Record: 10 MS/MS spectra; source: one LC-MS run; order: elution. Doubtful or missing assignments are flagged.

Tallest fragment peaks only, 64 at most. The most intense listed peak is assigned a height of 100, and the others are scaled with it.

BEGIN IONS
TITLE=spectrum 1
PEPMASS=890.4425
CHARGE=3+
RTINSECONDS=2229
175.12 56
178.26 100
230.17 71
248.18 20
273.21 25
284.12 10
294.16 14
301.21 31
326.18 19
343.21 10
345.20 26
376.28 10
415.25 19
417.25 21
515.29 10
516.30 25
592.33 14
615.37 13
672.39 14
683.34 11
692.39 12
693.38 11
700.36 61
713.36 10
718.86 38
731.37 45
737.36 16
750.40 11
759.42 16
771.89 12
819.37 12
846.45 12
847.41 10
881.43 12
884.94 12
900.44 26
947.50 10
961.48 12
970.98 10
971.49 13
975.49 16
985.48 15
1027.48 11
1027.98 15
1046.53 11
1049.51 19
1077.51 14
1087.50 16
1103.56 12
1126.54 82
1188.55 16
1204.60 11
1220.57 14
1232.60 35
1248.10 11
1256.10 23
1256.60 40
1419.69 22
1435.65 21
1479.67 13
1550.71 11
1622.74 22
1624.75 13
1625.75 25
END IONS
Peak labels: y10 at 1126.54 | whole tag at 230.17 | y6 at 700.36 | y1 at 175.12 | y13++ at 718.86 | b11 at 1232.60 | b1 at 301.21 | y8 at 900.44 | a1 at 273.21 | b3 at 516.30 | y13-NH3 at 1419.69 | y3 at 417.25 | b2 at 415.25 | b6 at 759.42 | b8 at 975.49 | y20++ isotope at 1027.98 | b5 at 672.39 | b4 at 615.37 | b7 at 846.45 | b16++ at 884.94 | b14++ at 771.89 | b10 at 1103.56 | a11 at 1204.60 | b9 at 1046.53 | y6-NH3 at 683.34 | y20++ at 1027.48 | y16++ at 847.41 | a8 at 947.50 | GEP internal at 284.12
Candidate: (+229.16)-ANTVGSSEAGEPGRPEAEPGELER via the M+1 peak (confident)
Calculated monoisotopic mass: 2667.2939 Da
Matched intensity: 52%
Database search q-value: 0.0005
Protein: Myosin phosphatase Rho-interacting protein (Mprip, A0A9J7GDH0)
Precursor neutral mass: 2668.306 Da (M+1 peak)

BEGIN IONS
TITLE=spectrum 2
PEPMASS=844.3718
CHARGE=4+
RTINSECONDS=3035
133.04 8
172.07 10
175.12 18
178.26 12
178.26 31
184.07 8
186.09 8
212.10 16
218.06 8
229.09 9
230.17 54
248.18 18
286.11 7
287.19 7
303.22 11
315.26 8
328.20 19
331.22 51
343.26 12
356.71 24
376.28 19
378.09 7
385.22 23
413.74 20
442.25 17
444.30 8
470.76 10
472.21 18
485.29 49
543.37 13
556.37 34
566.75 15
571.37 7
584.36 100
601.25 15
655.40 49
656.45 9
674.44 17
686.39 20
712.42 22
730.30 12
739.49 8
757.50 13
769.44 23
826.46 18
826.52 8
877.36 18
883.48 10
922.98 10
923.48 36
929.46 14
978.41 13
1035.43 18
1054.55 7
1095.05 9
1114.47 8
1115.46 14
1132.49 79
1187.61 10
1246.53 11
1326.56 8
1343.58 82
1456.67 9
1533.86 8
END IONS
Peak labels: b4 at 584.36 | y11 at 1343.58 | y9 at 1132.49 | whole tag at 230.17 | b1 at 331.22 | b3 at 485.29 | b5 at 655.40 | a4 at 556.37 | b7 at 769.44 | b6 at 712.42 | y3 at 472.21 | y8 at 1035.43 | y1 at 175.12 | y6 at 877.36 | b8 at 826.46 | PN internal at 212.10 | y9++ at 566.75 | y4 at 601.25 | y9-NH3 at 1115.46 | y7 at 978.41 | y5 at 730.30 | a1 at 303.22 | y10 at 1246.53 | GGG internal at 172.07 | b9 at 883.48 | GGGG internal at 229.09 | y12 at 1456.67 | GC(+57.02) internal at 218.06 | y11-NH3 at 1326.56 | immonium C(cam) at 133.04 | AGG internal at 186.09 | y9-H2O at 1114.47 | C(+57.02)GC(+57.02) internal at 378.09 | b12 at 1054.55
Candidate: (+229.16)-TPGVAGGGGGGGAADDGGC(+57.02)GC(+57.02)LPNPGTFEEC(+57.02)HR via the M+1 peak (confident)
Calculated monoisotopic mass: 3372.4509 Da
Matched intensity: 66%
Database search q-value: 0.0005
Protein: Translocase of outer mitochondrial membrane 40 (A0A8C2M1E3)
Precursor neutral mass: 3373.458 Da (M+1 peak)

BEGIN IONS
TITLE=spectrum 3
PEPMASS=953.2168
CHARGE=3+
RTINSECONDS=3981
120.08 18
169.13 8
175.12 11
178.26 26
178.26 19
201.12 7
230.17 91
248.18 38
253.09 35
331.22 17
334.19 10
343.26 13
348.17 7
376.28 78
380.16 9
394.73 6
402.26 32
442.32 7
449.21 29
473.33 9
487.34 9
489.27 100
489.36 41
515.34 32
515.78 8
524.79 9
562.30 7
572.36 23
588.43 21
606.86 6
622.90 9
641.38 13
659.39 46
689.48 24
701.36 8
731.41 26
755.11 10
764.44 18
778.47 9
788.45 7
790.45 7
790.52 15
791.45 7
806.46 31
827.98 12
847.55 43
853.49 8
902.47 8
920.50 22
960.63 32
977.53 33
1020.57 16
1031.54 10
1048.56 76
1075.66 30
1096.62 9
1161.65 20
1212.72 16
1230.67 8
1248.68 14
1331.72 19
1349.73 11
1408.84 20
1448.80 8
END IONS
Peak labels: whole tag at 230.17 | y1 at 376.28 | b9 at 1048.56 | b5 at 659.39 | y6 at 847.55 | y2 at 489.36 | HD internal at 253.09 | b8 at 977.53 | b3 at 515.34 | y7 at 960.63 | b2 at 402.26 | b6 at 806.46 | y8 at 1075.66 | PVHD internal at 449.21 | y4 at 689.48 | b4 at 572.36 | b7 at 920.50 | y3 at 588.43 | b10 at 1161.65 | y11 at 1408.84 | b12-H2O at 1331.72 | immonium F at 120.08 | b1 at 331.22 | y9 at 1212.72 | a9 at 1020.57 | y5 at 790.52 | b11 at 1248.68 | b5-H2O at 641.38 | b12 at 1349.73 | PVH internal at 334.19 | b9-NH3 at 1031.54 | a3 at 487.34 | a6 at 778.47 | b11-H2O at 1230.67 | b13 at 1448.80 | PVHDL internal at 562.30 | LS internal at 201.12 | b6-H2O at 788.45 | y9++ at 606.86
Candidate: (+229.16)-TAIGSFNGALSTVPVHDLGTTVIK(+229.16) via the M+1 peak (confident)
Calculated monoisotopic mass: 2855.6162 Da
Matched intensity: 71%
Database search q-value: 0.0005
Precursor neutral mass: 2856.629 Da (M+1 peak)

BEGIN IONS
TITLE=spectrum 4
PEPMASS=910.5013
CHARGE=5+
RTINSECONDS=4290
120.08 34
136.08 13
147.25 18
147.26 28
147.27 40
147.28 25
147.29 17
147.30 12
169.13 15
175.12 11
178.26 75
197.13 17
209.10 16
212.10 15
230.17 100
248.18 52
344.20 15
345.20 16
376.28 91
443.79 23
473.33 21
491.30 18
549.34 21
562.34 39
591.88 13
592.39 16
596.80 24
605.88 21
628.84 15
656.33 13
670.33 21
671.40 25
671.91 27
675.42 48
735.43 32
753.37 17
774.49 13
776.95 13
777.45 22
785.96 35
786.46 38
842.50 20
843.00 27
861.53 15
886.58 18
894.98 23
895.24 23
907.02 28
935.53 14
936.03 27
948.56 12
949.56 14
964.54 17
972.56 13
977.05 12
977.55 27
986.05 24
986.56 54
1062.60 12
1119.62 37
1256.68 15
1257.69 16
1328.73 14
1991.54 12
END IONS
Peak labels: whole tag at 230.17 | y1 at 376.28 | b14++ isotope at 986.56 | y4 at 675.42 | y3 at 562.34 | b10++ isotope at 786.46 | y9 at 1119.62 | b10++ at 785.96 | immonium F at 120.08 | b9++ at 735.43 | b12++ at 907.02 | b11++ isotope at 843.00 | b8++ isotope at 671.91 | b13++ isotope at 936.03 | b14-H2O++ isotope at 977.55 | b8++ at 671.40 | b14++ at 986.05 | b4++ at 443.79 | b10-H2O++ isotope at 777.45 | b7++ at 605.88 | b6++ at 549.34 | b11++ at 842.50 | b4 at 886.58 | y2 at 491.30 | PV internal at 197.13 | HA internal at 209.10 | y10 isotope at 1257.69 | b1 at 345.20 | PV-CO internal at 169.13 | y10++ at 628.84 | PVF internal at 344.20 | PN internal at 212.10 | y10 at 1256.68 | y6 at 861.53 | b13++ at 935.53 | y7 isotope at 949.56 | y5 at 774.49 | b10-H2O++ at 776.95 | y7 at 948.56 | b14-H2O++ at 977.05 | y8 at 1062.60
Candidate: (+229.16)-DAIK(+229.16)PNLMQTLEGTPVFVHAGPFANIAHGNSSVLADK(+229.16) via the M+1 peak (confident)
Calculated monoisotopic mass: 4546.4615 Da
Matched intensity: 68%
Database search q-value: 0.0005
Protein: Monofunctional C1-tetrahydrofolate synthase, mitochondrial (Mthfd1l, G3GU10)
Precursor neutral mass: 4547.470 Da (M+1 peak)

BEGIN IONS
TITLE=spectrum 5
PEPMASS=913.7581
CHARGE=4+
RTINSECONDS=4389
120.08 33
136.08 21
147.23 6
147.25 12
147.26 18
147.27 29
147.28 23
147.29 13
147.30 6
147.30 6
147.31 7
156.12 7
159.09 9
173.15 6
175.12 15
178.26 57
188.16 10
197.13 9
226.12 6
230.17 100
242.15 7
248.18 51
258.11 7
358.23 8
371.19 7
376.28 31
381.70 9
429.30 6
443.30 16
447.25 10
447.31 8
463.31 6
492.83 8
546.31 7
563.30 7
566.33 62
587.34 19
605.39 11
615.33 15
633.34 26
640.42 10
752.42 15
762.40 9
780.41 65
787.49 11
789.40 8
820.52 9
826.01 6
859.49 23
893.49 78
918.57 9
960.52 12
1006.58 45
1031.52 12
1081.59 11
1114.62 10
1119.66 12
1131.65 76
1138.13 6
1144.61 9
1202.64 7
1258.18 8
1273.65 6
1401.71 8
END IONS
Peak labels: whole tag at 230.17 | b6 at 893.49 | y8 at 1131.65 | b5 at 780.41 | y8++ at 566.33 | b7 at 1006.58 | immonium F at 120.08 | b4 at 633.34 | y12++ at 859.49 | DGK(+229.16)G internal at 587.34 | y1 at 175.12 | a5 at 752.42 | b4-H2O at 615.33 | y14++ at 960.52 | b8 at 1119.66 | y16++ at 1081.59 | y8-NH3 at 1114.62 | b5-H2O at 762.40 | b1 at 358.23 | y5 at 563.30 | LQE internal at 371.19 | LQ internal at 242.15 | QE internal at 258.11 | b3 at 546.31 | y18++ at 1202.64 | y17++ at 1138.13
Candidate: (+229.16)-QSTSFLLLQEILESDGK(+229.16)GDPNK(+229.16)PSGFR via the M+1 peak (confident)
Calculated monoisotopic mass: 3649.9924 Da
Matched intensity: 58%
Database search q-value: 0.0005
Precursor neutral mass: 3651.003 Da (M+1 peak)

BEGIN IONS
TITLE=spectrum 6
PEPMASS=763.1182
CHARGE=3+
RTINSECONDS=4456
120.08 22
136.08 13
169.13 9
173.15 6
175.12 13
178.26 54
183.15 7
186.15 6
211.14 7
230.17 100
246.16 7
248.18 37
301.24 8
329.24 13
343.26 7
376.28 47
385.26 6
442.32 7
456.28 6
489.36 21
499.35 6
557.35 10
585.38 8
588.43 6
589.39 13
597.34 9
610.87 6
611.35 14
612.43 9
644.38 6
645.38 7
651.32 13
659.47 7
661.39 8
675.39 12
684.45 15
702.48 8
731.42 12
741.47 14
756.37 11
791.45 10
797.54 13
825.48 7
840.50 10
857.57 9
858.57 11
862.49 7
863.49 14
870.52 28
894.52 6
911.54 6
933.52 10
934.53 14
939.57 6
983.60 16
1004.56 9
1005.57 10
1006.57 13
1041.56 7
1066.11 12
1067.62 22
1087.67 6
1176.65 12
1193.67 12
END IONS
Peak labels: whole tag at 230.17 | y1 at 376.28 | immonium F at 120.08 | y2 at 489.36 | b7 isotope at 934.53 | b1 at 329.24 | b8 2nd isotope at 1006.57 | y6 isotope at 858.57 | b8 isotope at 1005.57 | b3 at 557.35 | b5 at 791.45 | b7 at 933.52 | b8 at 1004.56 | y6 at 857.57 | a1 at 301.24 | b4 isotope at 645.38 | b2 at 442.32 | b6 at 862.49 | y4 at 659.47 | b4 at 644.38 | y3 at 588.43
Candidate: (+229.16)-VLDSFAAAPVPMPTAVLK(+229.16) via the M+2 peak (confident)
Calculated monoisotopic mass: 2284.3271 Da
Matched intensity: 40%
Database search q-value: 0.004
Precursor neutral mass: 2286.333 Da (M+2 peak)

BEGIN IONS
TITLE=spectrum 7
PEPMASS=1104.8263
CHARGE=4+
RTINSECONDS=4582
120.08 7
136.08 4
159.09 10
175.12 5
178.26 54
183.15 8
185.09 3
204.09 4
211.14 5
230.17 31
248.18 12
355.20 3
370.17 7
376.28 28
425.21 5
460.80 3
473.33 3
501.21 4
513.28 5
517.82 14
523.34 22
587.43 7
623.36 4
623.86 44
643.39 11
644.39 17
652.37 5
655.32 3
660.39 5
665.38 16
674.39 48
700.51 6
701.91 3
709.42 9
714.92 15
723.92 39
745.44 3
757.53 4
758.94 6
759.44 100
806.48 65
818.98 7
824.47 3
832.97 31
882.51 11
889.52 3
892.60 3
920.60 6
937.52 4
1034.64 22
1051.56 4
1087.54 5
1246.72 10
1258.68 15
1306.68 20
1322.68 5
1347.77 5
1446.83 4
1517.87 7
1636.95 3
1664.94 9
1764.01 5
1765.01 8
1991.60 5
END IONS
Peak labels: y4 at 806.48 | whole tag at 230.17 | y1 at 376.28 | y2 at 523.34 | b5 at 1034.64 | b5++ at 517.82 | b8-H2O++ at 643.39 | immonium W at 159.09 | y3 at 709.42 | b1 at 587.43 | immonium F at 120.08 | b4 at 920.60 | b2 at 700.51 | immonium Y at 136.08 | y6 at 1051.56 | y5 at 937.52 | b3 at 757.53 | PISG internal at 355.20 | a4 at 892.60 | b4++ at 460.80
Candidate: (+229.16)-K(+229.16)IGYNPATVPFVPISGWHGDN(+0.98)MLEPSPNMPWFK(+229.16) via the M+1 peak (likely); (+229.16)-K(+229.16)IGYNPATVPFVPISGWHGDNMLEPSPNMPWFK(+229.16) via the M+2 peak (unlikely)
A deamidated peptide is hard to tell from a heavier isotope of the unmodified one.
Protein: Elongation factor 1-alpha (Eef1a2, G3HGY8)
Precursor neutral mass: 4415.276 Da (M+1 peak)

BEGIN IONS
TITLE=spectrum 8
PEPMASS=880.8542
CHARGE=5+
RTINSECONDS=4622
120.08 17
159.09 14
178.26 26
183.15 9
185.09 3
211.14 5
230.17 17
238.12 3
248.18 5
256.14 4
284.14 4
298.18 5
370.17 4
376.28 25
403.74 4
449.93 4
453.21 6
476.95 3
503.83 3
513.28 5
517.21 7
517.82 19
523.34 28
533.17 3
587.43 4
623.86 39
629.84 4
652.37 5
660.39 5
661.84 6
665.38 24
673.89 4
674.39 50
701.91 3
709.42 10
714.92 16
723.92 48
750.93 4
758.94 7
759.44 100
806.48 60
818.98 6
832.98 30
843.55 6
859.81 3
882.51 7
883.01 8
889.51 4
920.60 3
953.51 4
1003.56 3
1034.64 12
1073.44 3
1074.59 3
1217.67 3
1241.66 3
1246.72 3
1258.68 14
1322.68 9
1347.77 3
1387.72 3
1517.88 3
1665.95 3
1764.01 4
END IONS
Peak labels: b10++ at 759.44 | y4 at 806.48 | b8++ at 674.39 | b9++ at 723.92 | b7++ at 623.86 | b11++ at 832.98 | y2 at 523.34 | y1 at 376.28 | b8-H2O++ at 665.38 | b5++ at 517.82 | whole tag at 230.17 | immonium F at 120.08 | b9-H2O++ at 714.92 | y9-CH4SO at 1258.68 | immonium W at 159.09 | b5 at 1034.64 | y3 at 709.42 | PI-CO internal at 183.15 | y9 at 1322.68 | b12++ isotope at 883.01 | PSANM(+15.99) internal at 517.21 | b12++ at 882.51 | y9++ at 661.84 | PIS internal at 298.18 | PI internal at 211.14 | y4++ at 403.74 | b12 at 1764.01 | y5-CH4SO at 889.51 | b1 at 587.43 | PSAN internal at 370.17 | PW internal at 284.14 | b10-NH3++ at 750.93 | y9-CH4SO++ at 629.84 | y5 at 953.51 | PW-CO internal at 256.14 | b7 at 1246.72 | y6-CH4SO at 1003.56 | y7-CH4SO at 1074.59 | b4 at 920.60 | PS internal at 185.09 | b8 at 1347.77 | b10 at 1517.88 | y10-CH4SO at 1387.72
Candidate: (+229.16)-K(+229.16)IGYNPDTVAFVPISGWN(+0.98)GDNMLEPSANM(+15.99)PWFK(+229.16) (likely); (+229.16)-K(+229.16)IGYNPDTVAFVPISGWNGDN(+0.98)MLEPSANM(+15.99)PWFK(+229.16) (unlikely)
Precursor neutral mass: 4399.235 Da

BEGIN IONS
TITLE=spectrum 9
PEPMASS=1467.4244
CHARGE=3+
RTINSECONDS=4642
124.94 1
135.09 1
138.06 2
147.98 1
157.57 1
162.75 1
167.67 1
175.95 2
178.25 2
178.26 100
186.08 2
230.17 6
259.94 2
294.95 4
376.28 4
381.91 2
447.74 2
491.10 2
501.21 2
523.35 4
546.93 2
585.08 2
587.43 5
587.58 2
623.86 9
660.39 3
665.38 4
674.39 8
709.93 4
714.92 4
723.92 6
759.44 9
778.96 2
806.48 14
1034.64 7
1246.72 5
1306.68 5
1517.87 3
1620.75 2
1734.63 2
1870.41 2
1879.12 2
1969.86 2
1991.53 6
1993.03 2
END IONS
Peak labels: y4 at 806.48 | b10++ at 759.44 | b7++ at 623.86 | b8++ at 674.39 | b5 at 1034.64 | whole tag at 230.17 | b9++ at 723.92 | b7 at 1246.72 | y9 at 1306.68 | b1 at 587.43 | y2 at 523.35 | b9-H2O++ at 714.92 | b8-H2O++ at 665.38 | y1 at 376.28 | b10 at 1517.87 | PSANM internal at 501.21
Candidate: (+229.16)-K(+229.16)IGYNPDTVAFVPISGWNGDNM(+15.99)LEPSANMPWFK(+229.16) via the M+1 peak (likely); (+229.16)-K(+229.16)IGYNPDTVAFVP(+15.99)ISGWNGDNMLEPSANMPWFK(+229.16) via the M+1 peak (unlikely)
These differ only in where the modification sits.
Precursor neutral mass: 4399.251 Da (M+1 peak)

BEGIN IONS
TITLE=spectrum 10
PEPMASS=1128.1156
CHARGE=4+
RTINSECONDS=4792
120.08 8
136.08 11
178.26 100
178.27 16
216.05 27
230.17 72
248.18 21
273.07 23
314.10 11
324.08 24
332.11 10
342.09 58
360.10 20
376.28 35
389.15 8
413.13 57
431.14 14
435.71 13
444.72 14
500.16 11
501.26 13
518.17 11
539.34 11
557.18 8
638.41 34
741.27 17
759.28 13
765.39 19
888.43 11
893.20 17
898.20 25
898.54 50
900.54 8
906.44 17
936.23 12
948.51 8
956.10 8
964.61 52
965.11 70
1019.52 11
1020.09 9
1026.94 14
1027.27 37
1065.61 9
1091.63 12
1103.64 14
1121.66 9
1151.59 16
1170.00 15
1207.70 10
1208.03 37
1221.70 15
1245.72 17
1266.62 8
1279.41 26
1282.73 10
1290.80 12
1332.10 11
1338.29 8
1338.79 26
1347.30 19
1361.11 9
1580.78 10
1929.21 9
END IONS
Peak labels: no assignments
Candidate: none found
Precursor neutral mass: 4508.433 Da

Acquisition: This sample is of Cricetulus griseus origin. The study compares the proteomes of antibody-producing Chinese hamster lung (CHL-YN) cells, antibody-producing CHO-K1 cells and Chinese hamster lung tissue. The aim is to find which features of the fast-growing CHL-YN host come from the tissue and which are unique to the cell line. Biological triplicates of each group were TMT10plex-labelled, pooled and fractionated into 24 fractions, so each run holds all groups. Recorded for this sample: tmt channels: CHO-K1-IgG cells, CHL-YN-IgG cells, lung tissue (triplicates); fraction: 24. The sample was digested using trypsin. Fragment spectra were generated by HCD and measured on Orbitrap Fusion Lumos.